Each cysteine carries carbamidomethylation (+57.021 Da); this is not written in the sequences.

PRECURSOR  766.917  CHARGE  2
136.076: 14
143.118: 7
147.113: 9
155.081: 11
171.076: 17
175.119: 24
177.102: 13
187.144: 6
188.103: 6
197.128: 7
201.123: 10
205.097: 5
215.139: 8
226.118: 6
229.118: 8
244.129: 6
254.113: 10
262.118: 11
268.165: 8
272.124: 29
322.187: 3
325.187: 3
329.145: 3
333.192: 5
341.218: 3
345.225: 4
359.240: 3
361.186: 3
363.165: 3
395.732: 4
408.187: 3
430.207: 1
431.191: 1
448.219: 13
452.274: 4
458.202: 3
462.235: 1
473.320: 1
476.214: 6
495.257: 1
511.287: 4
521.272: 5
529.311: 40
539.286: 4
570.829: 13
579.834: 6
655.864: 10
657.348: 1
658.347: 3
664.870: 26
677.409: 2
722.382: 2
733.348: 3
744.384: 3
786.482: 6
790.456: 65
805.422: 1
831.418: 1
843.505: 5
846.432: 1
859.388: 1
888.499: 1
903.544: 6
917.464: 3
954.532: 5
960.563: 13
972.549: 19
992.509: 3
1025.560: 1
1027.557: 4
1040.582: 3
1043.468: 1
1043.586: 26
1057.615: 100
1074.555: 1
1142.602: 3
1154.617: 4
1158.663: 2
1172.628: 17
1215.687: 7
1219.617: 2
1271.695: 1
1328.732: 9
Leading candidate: GFP[+15.9949]GTPGLP[+15.9949]GFKGIR, good, 90%
Chemical formula: C71H109N19O19; From protein: Collagen alpha-2(I) chain (COL1A2, P08123); Taxon: Homo sapiens; Observed mass: 1531.819 Da; Order taken from the database: G1-F2, G10-F11, G13-I14
Assigned peaks:
y1	175.119
y3	345.225
y4	473.320
y6	677.409
y7	790.456
y7++	395.732
y8	903.544
y8++	452.274
y9	960.563
y10	1057.615
y10++	529.311
y11	1158.663
y11++	579.834
y12	1215.687
y13	1328.732
y13++	664.870
b2	205.097
b5	476.214
y10-NH3	1040.582
y11-H2O++	570.829
y13-H2O++	655.864
b5-H2O	458.202
a2	177.102
a5	448.219
internal PG	155.081
internal P[+15.9949]G	171.076
internal P[+15.9949]GT-H2O	254.113
internal PGL	268.165
internal P[+15.9949]GT	272.124
internal GFK	333.192
internal P[+15.9949]GTPGL	539.286

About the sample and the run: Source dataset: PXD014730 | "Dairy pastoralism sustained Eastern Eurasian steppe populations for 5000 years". The origin of the sample is Homo sapiens. Peptides were generated by digestion with trypsin. Spectra from Q Exactive.